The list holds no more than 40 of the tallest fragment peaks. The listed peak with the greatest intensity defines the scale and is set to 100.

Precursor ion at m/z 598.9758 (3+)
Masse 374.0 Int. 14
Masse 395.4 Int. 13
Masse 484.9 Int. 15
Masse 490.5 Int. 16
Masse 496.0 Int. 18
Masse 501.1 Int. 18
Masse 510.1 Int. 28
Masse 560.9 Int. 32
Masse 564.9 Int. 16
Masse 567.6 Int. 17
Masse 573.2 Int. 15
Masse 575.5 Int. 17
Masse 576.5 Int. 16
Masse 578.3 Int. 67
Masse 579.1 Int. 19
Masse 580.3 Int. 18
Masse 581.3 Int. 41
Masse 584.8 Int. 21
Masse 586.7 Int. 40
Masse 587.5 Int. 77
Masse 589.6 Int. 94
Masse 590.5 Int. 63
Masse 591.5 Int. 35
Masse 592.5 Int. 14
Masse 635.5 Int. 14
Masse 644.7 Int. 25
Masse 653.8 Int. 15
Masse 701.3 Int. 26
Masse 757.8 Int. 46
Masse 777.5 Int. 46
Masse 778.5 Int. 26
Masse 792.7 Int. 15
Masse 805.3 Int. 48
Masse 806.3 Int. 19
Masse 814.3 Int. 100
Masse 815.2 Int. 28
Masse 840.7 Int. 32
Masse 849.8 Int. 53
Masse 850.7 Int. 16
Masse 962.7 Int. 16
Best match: PAILLHTSNAGETWER
Estimated probability: 0.99
PTMs: none
Error: -0.3 ppm
Explained intensity: 33%
Order taken from the database: L5-T7, S8-A10, G11-T13, W14-R16
Explained peaks: 374.0 (b(7)++) | 395.4 (b(4)) | 490.5 (y(3) or b(5)-H2O) | 510.1 (b(10)++) | 644.7 (y(11)++ or b(13)-H2O++) | 653.8 (b(13)++) | 701.3 (y(12)++) | 757.8 (y(13)++) | 777.5 (y(6)) | 778.5 (y(6) M+1) | 814.3 (y(14)++) | 849.8 (y(15)++)

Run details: Sample source (organism): Selaginella moellendorffii. Experimental condition: run type: fraction series; material: green tissue; extract: native protein extract, size exclusion chromatography; fraction: SEC fraction 03. The protease here was trypsin. These spectra were measured on Orbitrap Fusion Lumos. The fragment scans are low resolution (about ±0.5 m/z).